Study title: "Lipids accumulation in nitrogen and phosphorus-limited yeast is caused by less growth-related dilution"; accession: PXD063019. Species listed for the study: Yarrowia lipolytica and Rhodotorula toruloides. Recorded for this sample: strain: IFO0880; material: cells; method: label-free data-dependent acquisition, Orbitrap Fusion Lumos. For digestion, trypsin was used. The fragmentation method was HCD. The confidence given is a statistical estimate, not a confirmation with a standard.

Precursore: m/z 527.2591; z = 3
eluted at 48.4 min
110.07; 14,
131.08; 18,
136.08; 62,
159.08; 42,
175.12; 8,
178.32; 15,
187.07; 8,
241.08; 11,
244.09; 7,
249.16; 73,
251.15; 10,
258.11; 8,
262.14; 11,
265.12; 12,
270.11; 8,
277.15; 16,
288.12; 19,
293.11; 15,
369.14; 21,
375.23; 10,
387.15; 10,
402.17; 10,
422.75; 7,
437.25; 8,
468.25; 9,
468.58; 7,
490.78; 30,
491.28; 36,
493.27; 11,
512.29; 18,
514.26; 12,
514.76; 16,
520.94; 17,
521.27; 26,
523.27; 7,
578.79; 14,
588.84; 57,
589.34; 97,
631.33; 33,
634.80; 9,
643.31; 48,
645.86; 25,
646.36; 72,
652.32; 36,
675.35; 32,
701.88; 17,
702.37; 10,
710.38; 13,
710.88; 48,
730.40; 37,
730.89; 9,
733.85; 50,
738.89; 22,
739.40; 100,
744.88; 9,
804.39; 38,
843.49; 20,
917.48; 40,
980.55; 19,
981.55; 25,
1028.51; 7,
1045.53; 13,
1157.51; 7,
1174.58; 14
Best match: LYEEQLEYHLDK, 0.99
Precursor error: -0.7 ppm
Matched intensity: 37%
Cleavages seen: 10 of 11
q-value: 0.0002
Neutral mass: 1578.755 Da
What each peak is: {"110.07": "immonium H", "136.08": "immonium Y", "249.16": "a2", "262.14": "y2", "277.15": "b2", "369.14": "int(EEQ-H2O)", "375.23": "y3", "387.15": "int(EEQ)", "512.29": "y4", "514.26": "y8-H2O++", "514.76": "y8-NH3++", "523.27": "y8++", "578.79": "y9-H2O++", "643.31": "y10-H2O++", "652.32": "y10++", "675.35": "y5", "733.85": "y11++", "804.39": "y6", "917.48": "y7", "1028.51": "y8-NH3", "1045.53": "y8", "1174.58": "y9"}